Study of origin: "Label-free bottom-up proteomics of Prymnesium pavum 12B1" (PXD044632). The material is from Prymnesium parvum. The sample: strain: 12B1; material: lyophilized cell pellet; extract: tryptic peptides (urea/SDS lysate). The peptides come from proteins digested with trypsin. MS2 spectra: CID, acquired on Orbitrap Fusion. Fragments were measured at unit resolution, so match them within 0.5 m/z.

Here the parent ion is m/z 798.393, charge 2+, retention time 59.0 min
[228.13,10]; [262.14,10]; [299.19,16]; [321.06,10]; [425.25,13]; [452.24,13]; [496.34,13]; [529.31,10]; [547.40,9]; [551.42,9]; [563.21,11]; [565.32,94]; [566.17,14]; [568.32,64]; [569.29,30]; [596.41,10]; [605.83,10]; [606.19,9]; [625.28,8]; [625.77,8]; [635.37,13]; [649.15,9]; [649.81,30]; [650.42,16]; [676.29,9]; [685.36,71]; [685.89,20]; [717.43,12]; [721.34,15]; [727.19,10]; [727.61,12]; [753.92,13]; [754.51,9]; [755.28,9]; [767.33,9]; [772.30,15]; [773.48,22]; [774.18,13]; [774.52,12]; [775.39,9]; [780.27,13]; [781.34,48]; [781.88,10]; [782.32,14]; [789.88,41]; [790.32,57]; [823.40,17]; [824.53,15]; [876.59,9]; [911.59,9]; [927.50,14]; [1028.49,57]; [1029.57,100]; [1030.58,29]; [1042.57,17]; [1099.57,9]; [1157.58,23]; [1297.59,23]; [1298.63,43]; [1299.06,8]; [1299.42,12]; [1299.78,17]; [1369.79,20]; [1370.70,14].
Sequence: VQAPTAPSAPDDLEGK, 90%
Molecular formula: C68H110N18O26
Intensity explained: 29%
Bond coverage: 6 of 15
Organism: Prymnesium parvum
Measured neutral mass: 1594.771 Da
Order not fixed by the main ion series: V1-Q2, P4-T5, P7-A9, D11-K16
Matched peaks: 228.13 b2+, 299.19 b3+, 568.32 b6+, 569.29 b6+ M+1, 649.81 y13++, 676.29 y6+, 773.48 y7+, 789.88 prec-H2O++, 790.32 prec-NH3++, 823.40 b9+, 1028.49 y10+, 1099.57 y11+, 1297.59 y13+